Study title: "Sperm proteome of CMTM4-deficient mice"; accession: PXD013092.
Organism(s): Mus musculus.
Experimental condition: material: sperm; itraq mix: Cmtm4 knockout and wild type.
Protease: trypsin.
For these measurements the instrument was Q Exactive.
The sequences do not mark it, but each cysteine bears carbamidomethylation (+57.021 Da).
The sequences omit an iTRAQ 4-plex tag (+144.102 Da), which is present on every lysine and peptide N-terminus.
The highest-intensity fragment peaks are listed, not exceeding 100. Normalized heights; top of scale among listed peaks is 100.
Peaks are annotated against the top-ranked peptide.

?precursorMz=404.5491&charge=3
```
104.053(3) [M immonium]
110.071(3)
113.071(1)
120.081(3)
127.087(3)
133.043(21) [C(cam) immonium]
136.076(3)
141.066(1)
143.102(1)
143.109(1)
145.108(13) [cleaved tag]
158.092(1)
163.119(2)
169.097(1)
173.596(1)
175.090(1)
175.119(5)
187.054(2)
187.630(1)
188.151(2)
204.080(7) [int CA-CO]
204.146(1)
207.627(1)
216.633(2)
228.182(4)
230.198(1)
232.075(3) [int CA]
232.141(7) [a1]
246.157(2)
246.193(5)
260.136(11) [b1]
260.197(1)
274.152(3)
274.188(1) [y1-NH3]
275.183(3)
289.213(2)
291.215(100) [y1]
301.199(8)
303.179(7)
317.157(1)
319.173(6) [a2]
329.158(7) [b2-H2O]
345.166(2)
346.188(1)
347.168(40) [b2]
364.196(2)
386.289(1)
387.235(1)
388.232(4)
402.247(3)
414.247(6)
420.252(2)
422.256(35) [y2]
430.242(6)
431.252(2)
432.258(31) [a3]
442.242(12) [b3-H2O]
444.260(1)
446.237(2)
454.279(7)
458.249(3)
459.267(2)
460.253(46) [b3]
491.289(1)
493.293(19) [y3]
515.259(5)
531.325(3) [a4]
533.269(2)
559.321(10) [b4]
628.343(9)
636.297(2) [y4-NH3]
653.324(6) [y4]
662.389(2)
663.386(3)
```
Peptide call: DSIVCAMK (prob. 0.99)
Modifications: only the fixed ones
Elemental formula: C45[13C]6H90N12[15N]2O15S2
Theoretical neutral mass: 1210.6294 Da
Precursor error: -3.2 ppm
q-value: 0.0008
Protein: Sperm acrosome membrane-associated protein 3 (Spaca3, Q9D9X8)
Organism: Mus musculus
Observed mass: 1210.625 Da
Order taken from the database: none